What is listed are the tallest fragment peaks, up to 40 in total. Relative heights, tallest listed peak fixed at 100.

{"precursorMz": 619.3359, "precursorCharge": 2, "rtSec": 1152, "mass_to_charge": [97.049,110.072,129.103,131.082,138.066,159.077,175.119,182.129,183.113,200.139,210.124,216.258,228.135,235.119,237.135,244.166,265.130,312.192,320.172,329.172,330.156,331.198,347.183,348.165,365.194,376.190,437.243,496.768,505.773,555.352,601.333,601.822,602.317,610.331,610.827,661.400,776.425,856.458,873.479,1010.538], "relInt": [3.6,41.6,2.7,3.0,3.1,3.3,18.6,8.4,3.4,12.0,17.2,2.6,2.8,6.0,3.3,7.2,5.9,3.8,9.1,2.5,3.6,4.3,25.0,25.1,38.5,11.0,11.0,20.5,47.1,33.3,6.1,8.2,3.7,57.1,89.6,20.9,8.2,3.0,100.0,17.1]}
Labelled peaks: {"110.072": "H immonium", "131.082": "int TG-CO", "159.077": "int TG", "175.119": "y_1", "200.139": "a_2", "210.124": "b_2-H2O", "228.135": "b_2", "235.119": "int HP", "237.135": "int VH", "347.183": "b_3-H2O", "348.165": "b_3-NH3", "365.194": "b_3", "437.243": "y_8 2+", "496.768": "y_9-H2O 2+", "505.773": "y_9 2+", "610.331": "prec-H2O 2+", "610.827": "prec-NH3 2+", "661.400": "y_6", "776.425": "y_7", "856.458": "y_8-NH3", "873.479": "y_8", "1010.538": "y_9"}
Call: QVHPDTGISKR
Match probability: 99%
Formula: C52H88N18O17
Monoisotopic mass: 1236.6575 Da
Error: -0.2 ppm
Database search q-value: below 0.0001
Source protein: Histone H2B (Esi_0037_0094, D7FWI8)
Taxon: Ectocarpus siliculosus

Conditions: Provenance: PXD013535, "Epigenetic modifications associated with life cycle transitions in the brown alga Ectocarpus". The sample originates from Ectocarpus siliculosus. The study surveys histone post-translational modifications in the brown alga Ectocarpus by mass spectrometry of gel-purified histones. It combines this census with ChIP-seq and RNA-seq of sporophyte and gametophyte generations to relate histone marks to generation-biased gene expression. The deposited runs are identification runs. Experimental condition: strain: Ec32; material: histones from isolated nuclei; extract: acid-extracted histones, SDS-PAGE gel band, protease digest. Digest: trypsin. Instrument: Q Exactive HF-X; fragmentation: HCD.